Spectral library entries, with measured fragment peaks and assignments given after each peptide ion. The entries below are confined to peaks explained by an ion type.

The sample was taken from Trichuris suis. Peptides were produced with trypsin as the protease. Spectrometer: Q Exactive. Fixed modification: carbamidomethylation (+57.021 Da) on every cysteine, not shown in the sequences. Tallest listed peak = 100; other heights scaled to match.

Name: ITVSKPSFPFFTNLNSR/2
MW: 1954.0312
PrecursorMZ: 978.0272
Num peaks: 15
175.119 8 y1
187.144 4 a2
197.129 13 b2-H2O
215.139 12 b2
296.197 15 b3-H2O
315.204 4 int VSK
401.240 5 b4
851.431 4 y7
1095.559 33 y9
1242.629 6 y10
1329.661 7 y11
1408.694 4 y12-H2O
1409.689 6 y12-NH3
1426.713 100 y12
1641.838 5 y14
Estimated confidence: 99%

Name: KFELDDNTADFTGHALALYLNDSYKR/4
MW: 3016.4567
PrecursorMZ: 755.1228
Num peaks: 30
235.108 10 int DF-CO
263.102 10 int DF
277.118 10 int FE
391.694 9 y6++
466.277 12 y3
553.311 47 y4
633.323 11 b5
668.339 38 y5
748.348 17 b6
765.355 26 y6-NH3
782.377 100 y6
787.355 13 b14-H2O++
796.358 22 b14++
831.873 29 b15++
844.389 12 b7-H2O
862.394 13 b7
878.431 15 y7-NH3
879.411 13 b16-H2O++
888.416 25 b16++
895.464 44 y7
915.424 15 b17-NH3++
923.933 47 b17++
980.471 31 b18++
992.490 11 y17++
1058.526 36 y8
1149.500 15 b10
1171.616 18 y9
1242.641 25 y10
1355.710 15 y11
1426.749 12 y12
Estimated confidence: 99%

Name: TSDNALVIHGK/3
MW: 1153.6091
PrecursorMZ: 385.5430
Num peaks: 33
84.081 55 immonium K-NH3
86.097 100 immonium L/I
87.056 8 immonium N
88.040 6 immonium D
110.072 49 immonium H
129.103 36 y1-H2O
130.086 13 y1-NH3
147.113 12 y1
158.093 5 int NA-CO
161.092 16 a2
171.077 3 b2-H2O
175.071 4 int SD-CO
186.088 4 int NA
186.124 3 y2-H2O
189.087 8 b2
195.088 11 int HG
203.067 4 int SD
204.135 12 y2
230.078 13 int DN
251.150 13 int IH
301.114 6 int DNA
317.109 5 int SDN
323.184 5 y3-H2O
341.193 38 y3
350.218 9 int VIH
388.146 5 int SDNA
418.158 3 b4
454.278 19 y4
472.170 3 b5-NH3
489.192 7 b5
553.346 23 y5
666.429 12 y6
737.466 5 y7
Estimated confidence: 99%